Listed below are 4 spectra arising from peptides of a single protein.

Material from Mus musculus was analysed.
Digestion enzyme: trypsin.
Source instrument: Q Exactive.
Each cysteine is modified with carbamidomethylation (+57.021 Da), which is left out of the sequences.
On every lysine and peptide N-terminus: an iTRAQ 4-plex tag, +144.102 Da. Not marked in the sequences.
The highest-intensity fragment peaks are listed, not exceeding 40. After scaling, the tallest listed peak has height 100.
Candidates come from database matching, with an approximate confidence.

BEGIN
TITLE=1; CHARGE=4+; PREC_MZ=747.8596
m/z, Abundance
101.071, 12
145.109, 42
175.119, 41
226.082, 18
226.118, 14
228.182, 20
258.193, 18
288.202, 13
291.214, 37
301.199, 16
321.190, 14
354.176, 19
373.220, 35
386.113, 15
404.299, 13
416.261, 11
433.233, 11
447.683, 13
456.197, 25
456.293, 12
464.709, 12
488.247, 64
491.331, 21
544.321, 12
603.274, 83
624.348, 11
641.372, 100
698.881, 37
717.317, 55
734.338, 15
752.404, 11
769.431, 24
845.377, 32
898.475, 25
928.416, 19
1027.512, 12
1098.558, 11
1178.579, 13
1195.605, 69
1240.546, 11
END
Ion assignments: 101.07 is imm Q, 145.11 is whole tag, 175.12 is y1, 226.12 is QP internal, 258.19 is b1, 288.20 is y2, 321.19 is y5++, 354.18 is QPQ internal, 373.22 is b2, 416.26 is y3, 433.23 is CK internal, 488.25 is b3, 544.32 is y4, 603.27 is b4, 624.35 is y5-NH3, 641.37 is y5, 717.32 is b5, 752.40 is y6-NH3, 769.43 is y6, 845.38 is b6, 898.48 is y7, 928.42 is b7-H2O, 1027.51 is y8, 1098.56 is y9, 1178.58 is y10-NH3, 1195.61 is y10
Possible identities:
1. LDDDNQTAENTCKPAEEQPQQLR [99%]

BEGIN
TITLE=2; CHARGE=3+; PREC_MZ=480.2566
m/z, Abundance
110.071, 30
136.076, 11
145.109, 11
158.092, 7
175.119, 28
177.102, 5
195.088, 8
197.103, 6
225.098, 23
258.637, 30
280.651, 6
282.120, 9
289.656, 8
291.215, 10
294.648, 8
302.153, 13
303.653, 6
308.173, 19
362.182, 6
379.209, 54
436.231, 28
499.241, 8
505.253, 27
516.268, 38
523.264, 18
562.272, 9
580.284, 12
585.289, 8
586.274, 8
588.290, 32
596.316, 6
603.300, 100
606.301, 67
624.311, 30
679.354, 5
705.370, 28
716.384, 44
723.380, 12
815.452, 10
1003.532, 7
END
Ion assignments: 110.07 is imm H, 136.08 is imm Y, 145.11 is whole tag, 158.09 is y1-NH3, 175.12 is y1, 195.09 is HG internal, 197.10 is SH-CO internal, 225.10 is SH internal, 258.64 is y4++, 282.12 is SHG internal, 302.15 is y5++, 308.17 is b1, 362.18 is y3-NH3, 379.21 is y3, 436.23 is b2, 499.24 is y4-NH3, 505.25 is b3-H2O, 516.27 is y4, 523.26 is b3, 585.29 is y5-H2O, 586.27 is y5-NH3, 596.32 is a4, 603.30 is y5, 606.30 is b4-H2O, 624.31 is b4, 705.37 is b5-H2O, 716.38 is y6, 723.38 is b5, 815.45 is y7, 1003.53 is y9
Possible identities:
1. YQSTVISHGFR [99%]

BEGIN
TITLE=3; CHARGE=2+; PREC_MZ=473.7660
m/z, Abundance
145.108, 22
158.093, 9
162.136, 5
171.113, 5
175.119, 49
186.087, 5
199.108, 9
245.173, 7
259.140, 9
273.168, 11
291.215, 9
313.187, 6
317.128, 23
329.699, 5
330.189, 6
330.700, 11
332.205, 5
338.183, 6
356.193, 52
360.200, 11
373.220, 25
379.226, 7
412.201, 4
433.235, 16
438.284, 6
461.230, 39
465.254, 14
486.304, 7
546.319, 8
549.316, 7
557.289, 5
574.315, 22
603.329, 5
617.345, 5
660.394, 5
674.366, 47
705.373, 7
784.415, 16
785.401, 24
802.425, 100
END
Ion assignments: 145.11 is whole tag, 158.09 is y1-NH3, 171.11 is PT-CO internal, 175.12 is y1, 199.11 is PT internal, 245.17 is a1, 259.14 is y2-NH3, 273.17 is b1, 330.19 is b2, 356.19 is y3-NH3, 373.22 is y3, 433.24 is a3, 461.23 is b3, 465.25 is precursor-NH3++, 486.30 is y4, 546.32 is a4, 557.29 is b4-NH3, 574.32 is b4, 617.35 is y5, 674.37 is y6
Possible identities:
1. QGMIPTR [99%]

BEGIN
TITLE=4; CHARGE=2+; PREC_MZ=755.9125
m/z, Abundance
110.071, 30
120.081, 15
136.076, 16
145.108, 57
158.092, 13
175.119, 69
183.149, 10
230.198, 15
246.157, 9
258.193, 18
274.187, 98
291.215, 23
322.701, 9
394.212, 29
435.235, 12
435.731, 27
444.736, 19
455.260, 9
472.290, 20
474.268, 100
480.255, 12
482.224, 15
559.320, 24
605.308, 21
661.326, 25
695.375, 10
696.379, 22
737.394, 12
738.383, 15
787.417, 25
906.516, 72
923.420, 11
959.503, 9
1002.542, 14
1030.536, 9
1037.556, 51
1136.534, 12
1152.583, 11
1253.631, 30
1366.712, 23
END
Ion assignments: 110.07 is imm H, 145.11 is whole tag, 158.09 is y1-NH3, 175.12 is y1, 230.20 is a1, 258.19 is b1, 435.24 is PLHS internal, 455.26 is y4-NH3, 472.29 is y4, 474.27 is b3, 559.32 is y5, 605.31 is b4, 696.38 is y6, 906.52 is y8, 1037.56 is y9, 1152.58 is y10, 1253.63 is y11
Possible identities:
1. ITDMPLHSPLSR [99%]

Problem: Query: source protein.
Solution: Sperm-associated microtubule inner protein 10 (Spmip10, Q9D9I1).

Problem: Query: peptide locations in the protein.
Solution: LDDDNQTAENTCKPAEEQPQQLR (14-36), QGMIPTR (49-55), ITDMPLHSPLSR (115-126), YQSTVISHGFR (127-137).

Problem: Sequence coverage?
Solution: Covered residues: 53/141 (38%).